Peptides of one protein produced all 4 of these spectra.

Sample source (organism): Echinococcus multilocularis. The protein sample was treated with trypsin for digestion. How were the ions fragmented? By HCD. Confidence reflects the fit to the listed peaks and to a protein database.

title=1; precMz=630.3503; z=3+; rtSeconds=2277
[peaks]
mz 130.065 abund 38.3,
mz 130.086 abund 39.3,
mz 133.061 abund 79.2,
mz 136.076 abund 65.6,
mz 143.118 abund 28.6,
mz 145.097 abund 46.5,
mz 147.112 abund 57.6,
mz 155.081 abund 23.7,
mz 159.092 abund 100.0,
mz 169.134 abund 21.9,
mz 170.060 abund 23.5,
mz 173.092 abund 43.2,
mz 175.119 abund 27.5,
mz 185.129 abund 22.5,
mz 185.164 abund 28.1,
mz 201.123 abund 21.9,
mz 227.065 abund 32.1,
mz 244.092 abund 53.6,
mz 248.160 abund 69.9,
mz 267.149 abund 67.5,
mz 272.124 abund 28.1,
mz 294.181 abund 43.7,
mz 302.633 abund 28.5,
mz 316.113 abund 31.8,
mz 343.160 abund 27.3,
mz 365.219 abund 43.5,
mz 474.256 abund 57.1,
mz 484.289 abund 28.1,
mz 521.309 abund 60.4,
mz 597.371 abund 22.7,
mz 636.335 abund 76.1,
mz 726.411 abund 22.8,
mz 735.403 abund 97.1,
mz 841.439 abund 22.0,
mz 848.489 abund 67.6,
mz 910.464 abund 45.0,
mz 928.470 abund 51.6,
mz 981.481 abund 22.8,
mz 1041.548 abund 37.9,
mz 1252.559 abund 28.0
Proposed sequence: KVAGGALEDSLLVDGVAFK 99%
Marked peaks: 130.086 (y1-NH3), 147.112 (y1), 185.129 (AL internal), 201.123 (SL internal), 272.124 (VDG internal), 294.181 (y2), 343.160 (DGVA internal), 365.219 (y3), 484.289 (b6), 521.309 (y5), 597.371 (b7), 636.335 (y6), 726.411 (b8), 735.403 (y7), 841.439 (b9), 848.489 (y8), 910.464 (b10-H2O), 928.470 (b10), 1041.548 (b11)

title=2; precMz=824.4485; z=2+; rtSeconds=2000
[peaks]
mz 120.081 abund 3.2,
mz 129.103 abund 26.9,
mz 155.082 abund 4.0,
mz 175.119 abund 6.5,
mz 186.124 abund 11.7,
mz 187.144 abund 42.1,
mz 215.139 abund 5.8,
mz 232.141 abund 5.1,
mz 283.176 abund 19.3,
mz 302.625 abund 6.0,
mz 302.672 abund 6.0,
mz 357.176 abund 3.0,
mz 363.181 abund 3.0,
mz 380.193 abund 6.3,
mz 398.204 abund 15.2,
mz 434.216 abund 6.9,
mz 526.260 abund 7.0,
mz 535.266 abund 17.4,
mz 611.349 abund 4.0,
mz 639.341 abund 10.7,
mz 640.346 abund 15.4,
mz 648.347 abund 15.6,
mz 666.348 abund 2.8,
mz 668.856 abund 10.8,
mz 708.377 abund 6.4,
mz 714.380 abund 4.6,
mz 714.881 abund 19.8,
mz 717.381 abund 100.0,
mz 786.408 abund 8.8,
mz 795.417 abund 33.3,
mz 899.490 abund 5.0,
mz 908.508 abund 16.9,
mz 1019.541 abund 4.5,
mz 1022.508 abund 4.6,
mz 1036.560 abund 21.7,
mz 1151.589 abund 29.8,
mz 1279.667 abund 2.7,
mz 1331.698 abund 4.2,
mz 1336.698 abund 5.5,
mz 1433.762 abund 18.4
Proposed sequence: TIPGKDQLFITAMGR 99%
Marked peaks: 120.081 (imm. F), 155.082 (PG internal), 175.119 (y1), 186.124 (GK internal), 187.144 (a2), 215.139 (b2), 232.141 (y2), 283.176 (PGK internal), 357.176 (DQL internal), 363.181 (y3), 398.204 (PGKD internal), 434.216 (y4), 526.260 (PGKDQ internal), 535.266 (y5), 640.346 (y11++), 648.347 (y6), 668.856 (y12++), 708.377 (y13-H2O++), 717.381 (y13++), 795.417 (y7), 908.508 (y8), 1019.541 (y9-NH3), 1036.560 (y9), 1151.589 (y10), 1336.698 (y12), 1433.762 (y13)

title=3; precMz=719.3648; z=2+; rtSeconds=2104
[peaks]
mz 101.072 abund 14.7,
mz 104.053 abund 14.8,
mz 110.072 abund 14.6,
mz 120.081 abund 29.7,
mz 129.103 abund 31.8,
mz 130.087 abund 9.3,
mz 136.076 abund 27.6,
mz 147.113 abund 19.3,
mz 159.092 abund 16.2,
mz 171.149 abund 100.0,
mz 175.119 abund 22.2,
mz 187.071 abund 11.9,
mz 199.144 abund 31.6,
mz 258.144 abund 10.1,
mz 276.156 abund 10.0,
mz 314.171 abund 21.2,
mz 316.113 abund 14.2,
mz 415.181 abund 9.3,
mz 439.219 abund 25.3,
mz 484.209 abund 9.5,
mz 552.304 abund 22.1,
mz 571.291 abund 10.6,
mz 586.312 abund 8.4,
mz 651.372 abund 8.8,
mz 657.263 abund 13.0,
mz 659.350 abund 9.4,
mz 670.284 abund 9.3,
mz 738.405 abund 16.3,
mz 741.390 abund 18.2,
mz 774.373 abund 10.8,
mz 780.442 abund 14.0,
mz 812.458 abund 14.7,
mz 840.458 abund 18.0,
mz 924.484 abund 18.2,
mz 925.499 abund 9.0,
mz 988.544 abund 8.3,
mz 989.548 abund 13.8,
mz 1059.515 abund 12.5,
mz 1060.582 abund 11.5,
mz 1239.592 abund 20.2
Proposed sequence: VVDAEWSVLYEK 99%
Marked peaks: 129.103 (y1-H2O), 130.087 (y1-NH3), 136.076 (imm. Y), 147.113 (y1), 159.092 (imm. W), 171.149 (a2), 187.071 (DA internal), 199.144 (b2), 258.144 (y2-H2O), 276.156 (y2), 314.171 (b3), 316.113 (DAE internal), 415.181 (VDAE internal), 439.219 (y3), 552.304 (y4), 651.372 (y5), 738.405 (y6), 924.484 (y7), 1239.592 (y10)

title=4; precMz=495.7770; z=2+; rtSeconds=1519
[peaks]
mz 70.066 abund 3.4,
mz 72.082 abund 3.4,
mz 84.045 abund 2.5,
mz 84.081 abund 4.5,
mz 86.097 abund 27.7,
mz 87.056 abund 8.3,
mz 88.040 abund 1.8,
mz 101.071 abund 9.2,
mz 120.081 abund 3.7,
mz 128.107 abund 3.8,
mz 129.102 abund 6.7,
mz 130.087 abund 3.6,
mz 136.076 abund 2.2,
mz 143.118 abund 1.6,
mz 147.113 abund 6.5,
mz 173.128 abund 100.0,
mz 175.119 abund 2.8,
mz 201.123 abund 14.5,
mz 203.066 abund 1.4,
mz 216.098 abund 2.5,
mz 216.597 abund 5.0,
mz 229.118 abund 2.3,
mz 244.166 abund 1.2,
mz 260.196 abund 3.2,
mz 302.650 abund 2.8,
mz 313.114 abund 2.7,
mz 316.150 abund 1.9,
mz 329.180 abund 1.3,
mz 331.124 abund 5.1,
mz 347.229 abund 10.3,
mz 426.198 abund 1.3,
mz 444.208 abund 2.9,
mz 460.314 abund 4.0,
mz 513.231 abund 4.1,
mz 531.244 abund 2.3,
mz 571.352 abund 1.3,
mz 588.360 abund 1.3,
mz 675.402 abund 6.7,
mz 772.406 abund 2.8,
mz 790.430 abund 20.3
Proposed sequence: SLDSQLSLK 99%
Marked peaks: 84.045 (imm. Q-NH3), 84.081 (imm. K-NH3), 86.097 (imm. L/I), 88.040 (imm. D), 101.071 (imm. Q), 129.102 (y1-H2O), 130.087 (y1-NH3), 147.113 (y1), 173.128 (a2), 201.123 (b2), 203.066 (DS internal), 216.098 (SQ internal), 229.118 (LD internal), 260.196 (y2), 313.114 (DSQ-H2O internal), 316.150 (b3), 329.180 (SQL internal), 331.124 (DSQ internal), 347.229 (y3), 444.208 (LDSQ internal), 460.314 (y4), 513.231 (b5-H2O), 531.244 (b5), 675.402 (y6), 790.430 (y7)

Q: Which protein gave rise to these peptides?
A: T-complex protein 1 subunit eta (EmuJ_000576700, A0A068Y841).

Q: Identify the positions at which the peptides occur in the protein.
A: SLDSQLSLK (185-193), KVAGGALEDSLLVDGVAFK (199-217), VVDAEWSVLYEK (266-277), TIPGKDQLFITAMGR (426-440).

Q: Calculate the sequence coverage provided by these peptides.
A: 55/550 residues (10%).